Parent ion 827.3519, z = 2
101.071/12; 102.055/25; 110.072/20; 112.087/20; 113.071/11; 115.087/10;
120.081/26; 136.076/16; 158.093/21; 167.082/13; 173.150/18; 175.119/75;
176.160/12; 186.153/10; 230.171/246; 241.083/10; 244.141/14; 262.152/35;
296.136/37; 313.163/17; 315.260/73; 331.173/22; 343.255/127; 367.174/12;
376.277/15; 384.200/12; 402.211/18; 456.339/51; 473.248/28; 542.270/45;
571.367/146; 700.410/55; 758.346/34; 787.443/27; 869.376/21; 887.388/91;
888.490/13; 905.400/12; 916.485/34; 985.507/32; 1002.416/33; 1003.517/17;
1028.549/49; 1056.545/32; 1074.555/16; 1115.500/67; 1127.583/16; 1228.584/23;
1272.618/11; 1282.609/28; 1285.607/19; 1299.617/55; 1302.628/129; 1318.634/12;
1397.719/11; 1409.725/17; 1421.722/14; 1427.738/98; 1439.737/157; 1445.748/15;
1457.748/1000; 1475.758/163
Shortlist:
1. (+229.16)-LLDESES(+79.97)AAS(+79.97)SR 65%
2. (+229.16)-LLDESES(+79.97)AASS(+79.97)R 35%
The doubt is over which residue is modified.
Taxon: Homo sapiens
Explained peaks for the leading candidate:
immonium E: 102.055
immonium R-NH3: 112.087
y1-NH3: 158.093
y1: 175.119
tag ion: 230.171
y2-H2O: 244.141
y2: 262.152
a1: 315.260
y3-H3PO4: 331.173
b1: 343.255
y4-H3PO4: 402.211
b2: 456.339
y5-H3PO4: 473.248
b3: 571.367
b4: 700.410
b5: 787.443
a6: 888.490
b6: 916.485
b7-H3PO4: 985.507
b8-H3PO4: 1056.545
b9-H3PO4: 1127.583

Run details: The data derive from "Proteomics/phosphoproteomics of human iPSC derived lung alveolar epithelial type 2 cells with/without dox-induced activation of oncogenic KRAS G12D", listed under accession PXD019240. The origin of the sample is Homo sapiens. For digestion, trypsin was used. Spectra from Q Exactive HF-X. The peak lists were processed by MaxQuant, which moves fragments of known charge to their 1+ m/z.